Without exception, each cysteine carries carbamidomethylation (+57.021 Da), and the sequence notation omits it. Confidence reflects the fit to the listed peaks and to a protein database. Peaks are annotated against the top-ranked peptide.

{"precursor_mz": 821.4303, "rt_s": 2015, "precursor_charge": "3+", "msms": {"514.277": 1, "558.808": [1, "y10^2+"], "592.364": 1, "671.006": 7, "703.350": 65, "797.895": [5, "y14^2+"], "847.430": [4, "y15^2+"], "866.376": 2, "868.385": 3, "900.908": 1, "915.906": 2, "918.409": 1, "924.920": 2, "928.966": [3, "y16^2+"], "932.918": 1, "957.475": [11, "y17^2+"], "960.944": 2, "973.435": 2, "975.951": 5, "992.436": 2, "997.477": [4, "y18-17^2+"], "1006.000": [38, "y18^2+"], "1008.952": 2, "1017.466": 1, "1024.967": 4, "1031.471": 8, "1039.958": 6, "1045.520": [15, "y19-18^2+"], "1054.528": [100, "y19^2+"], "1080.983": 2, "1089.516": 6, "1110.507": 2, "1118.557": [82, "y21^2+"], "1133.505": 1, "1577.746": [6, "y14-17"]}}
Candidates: {"LIGAPPGYVGYEEGGQLTETVRR": "high"}
Modifications: none | Molecular formula: C109H172N30O35 | Calculated monoisotopic mass: 2461.2601 Da | Mass error: +3.6 ppm | Backbone bonds with an ion: 8 of 22 | Stretches of unproven order: G3-A4, G10-E13, G14-R23

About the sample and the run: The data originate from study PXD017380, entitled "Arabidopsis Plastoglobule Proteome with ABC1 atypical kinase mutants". Source species: Arabidopsis thaliana. Recorded for this sample: strain: Col-0; time: 2.5 weeks growth; medium: soil, 16 hour photoperiod. Proteins were digested with trypsin. Tandem mass spectra were obtained on Q Exactive.